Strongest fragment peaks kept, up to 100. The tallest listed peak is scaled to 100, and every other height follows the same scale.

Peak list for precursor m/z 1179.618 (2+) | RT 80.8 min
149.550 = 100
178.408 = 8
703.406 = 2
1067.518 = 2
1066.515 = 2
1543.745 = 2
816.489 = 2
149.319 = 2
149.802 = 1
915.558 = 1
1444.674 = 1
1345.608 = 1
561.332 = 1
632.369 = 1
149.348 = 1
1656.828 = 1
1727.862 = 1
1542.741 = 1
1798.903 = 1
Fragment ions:
mz,ion
1066.515,y9
1542.741,y13
561.332,b3
632.369,b4
703.406,b5
816.489,b6
915.558,b7
1067.518,y9 iso1
1543.745,y13 iso1
Assignment: [TMTpro]-GAQAAIVVYDITNEESFAR
Assignment confidence: strong
Lower-ranked matches: nothing close
Modifications: a TMTpro tag on the N-terminus
Intensity explained: 11%
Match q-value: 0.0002
Precursor neutral mass: 2357.221 Da
Order not fixed by the main ion series: G1-Q3, V8-D10, I11-R19

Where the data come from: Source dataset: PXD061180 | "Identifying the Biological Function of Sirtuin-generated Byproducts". Source organism: Homo sapiens. Peptides were generated by digestion with trypsin. Acquisition: HCD on Orbitrap Fusion Lumos.